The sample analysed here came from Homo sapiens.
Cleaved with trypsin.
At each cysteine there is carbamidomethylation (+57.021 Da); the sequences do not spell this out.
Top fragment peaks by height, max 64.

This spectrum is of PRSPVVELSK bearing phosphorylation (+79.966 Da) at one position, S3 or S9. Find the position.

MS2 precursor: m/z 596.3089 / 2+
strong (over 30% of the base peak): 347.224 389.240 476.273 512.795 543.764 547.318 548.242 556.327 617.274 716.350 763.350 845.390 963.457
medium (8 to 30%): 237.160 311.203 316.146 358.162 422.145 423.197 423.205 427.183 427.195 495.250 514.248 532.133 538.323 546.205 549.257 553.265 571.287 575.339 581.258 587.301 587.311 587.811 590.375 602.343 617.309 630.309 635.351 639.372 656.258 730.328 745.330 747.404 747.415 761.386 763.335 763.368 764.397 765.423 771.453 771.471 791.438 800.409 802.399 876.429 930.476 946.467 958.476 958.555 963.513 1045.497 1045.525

Compatible with y3 at 347.224, y4 at 476.273 and b7 at 845.390: S3. Not compatible: S9. It is on S3, making the peptide PRS(+79.97)PVVELSK.

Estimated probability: 98%
Ions assigned: 347.224 is y3, 423.197 is b7++, 476.273 is y4, 514.248 is b9-H2O++, 538.323 is int. PVVEL, 547.318 is parent-H3PO4++, 575.339 is y5, 587.301 is parent-H2O++, 617.274 is b5, 716.350 is b6, 747.415 is b7-H3PO4, 771.453 is y7, 845.390 is b7, 930.476 is a8, 958.476 is b8, 1045.497 is b9